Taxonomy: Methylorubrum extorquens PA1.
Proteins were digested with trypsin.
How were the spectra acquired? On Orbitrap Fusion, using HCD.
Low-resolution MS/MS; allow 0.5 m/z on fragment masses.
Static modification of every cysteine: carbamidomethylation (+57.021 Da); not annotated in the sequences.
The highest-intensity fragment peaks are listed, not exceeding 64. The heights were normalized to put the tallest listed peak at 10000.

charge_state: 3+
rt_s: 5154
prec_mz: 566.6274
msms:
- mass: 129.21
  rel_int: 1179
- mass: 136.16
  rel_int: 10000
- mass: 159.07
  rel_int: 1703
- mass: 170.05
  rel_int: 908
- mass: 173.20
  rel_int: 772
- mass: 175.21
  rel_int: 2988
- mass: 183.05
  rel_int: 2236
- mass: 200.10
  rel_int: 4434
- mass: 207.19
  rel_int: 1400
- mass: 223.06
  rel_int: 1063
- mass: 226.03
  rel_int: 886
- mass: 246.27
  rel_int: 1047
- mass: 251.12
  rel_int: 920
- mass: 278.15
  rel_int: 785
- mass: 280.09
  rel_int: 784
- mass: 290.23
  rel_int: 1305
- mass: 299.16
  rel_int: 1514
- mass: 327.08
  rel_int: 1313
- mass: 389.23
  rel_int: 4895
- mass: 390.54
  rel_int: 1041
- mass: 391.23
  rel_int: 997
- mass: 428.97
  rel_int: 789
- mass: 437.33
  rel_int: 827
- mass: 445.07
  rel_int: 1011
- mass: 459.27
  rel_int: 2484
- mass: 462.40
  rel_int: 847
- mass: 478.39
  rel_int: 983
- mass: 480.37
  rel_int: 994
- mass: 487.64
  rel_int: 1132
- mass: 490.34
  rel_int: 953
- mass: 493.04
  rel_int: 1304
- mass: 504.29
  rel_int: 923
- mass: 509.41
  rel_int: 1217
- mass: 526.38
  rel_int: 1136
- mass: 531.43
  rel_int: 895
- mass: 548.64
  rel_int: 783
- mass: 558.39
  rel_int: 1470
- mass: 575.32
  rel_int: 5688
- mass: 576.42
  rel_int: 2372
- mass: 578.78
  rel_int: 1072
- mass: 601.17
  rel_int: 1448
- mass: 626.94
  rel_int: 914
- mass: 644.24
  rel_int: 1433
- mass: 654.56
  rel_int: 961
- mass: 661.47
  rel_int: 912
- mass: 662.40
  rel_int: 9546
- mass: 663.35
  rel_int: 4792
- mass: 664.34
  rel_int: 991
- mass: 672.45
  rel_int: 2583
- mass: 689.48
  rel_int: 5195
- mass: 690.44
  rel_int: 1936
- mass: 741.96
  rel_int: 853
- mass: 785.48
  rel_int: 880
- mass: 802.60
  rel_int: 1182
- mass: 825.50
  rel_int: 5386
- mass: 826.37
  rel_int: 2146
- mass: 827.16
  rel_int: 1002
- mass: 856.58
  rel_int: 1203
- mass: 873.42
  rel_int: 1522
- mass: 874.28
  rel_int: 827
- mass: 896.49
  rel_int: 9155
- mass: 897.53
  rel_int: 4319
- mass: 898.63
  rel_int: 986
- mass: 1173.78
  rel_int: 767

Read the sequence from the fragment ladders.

From precursor m/z 566.6274 and charge 3+, the neutral mass comes to 1696.860 Da.

y ladder as read from the C-terminus, with water plus a proton (19.018) as the base:
y1 175.21: +156.19 = R
y2 290.23: +115.02 = D
y3 389.23: +99.00 = V
y4 575.32: +186.09 = W
y5 662.40: +87.08 = S
y6 825.50: +163.10 = Y
y7 896.49: +70.99 = A
Remainder from the last y ion to MH+: 801.38 = an unassigned stretch

b series, read from the N-terminus, beginning at a proton (1.007):
b2 200.10: +199.09 = maybe A + K/Q; order not shown
b3 299.16: +99.06 = V
b5 526.38: +227.22 = maybe A + R, or K/Q + V, or L/I + N; order not shown
b6 689.48: +163.10 = Y
b7 802.60: +113.12 = L/I
b8 873.42: +70.82 = A

Result: (199.09 Da)V(227.22 Da)YLAYSWVDR, incomplete where a mass is shown. L stands for leucine or isoleucine, which have the same mass.

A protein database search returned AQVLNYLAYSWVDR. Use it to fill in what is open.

- AQ: calculated 199.096, observed 199.09
- LN: calculated 227.127, observed 227.22
The peptide's calculated mass is 1696.857 Da.

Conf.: confident
Fragment annotation: 175.21 y1; 290.23 y2; 389.23 y3; 575.32 y4; 662.40 y5; 825.50 y6; 896.49 y7; 200.10 b2; 299.16 b3; 526.38 b5; 689.48 b6; 802.60 b7; 873.42 b8; 437.33 b8(2+); 785.48 b7-NH3; 136.16 Y immonium; 159.07 W immonium; 576.42 y4 isotope; 663.35 y5 isotope; 690.44 b6 isotope; 826.37 y6 isotope; 874.28 b8 isotope; 897.53 y7 isotope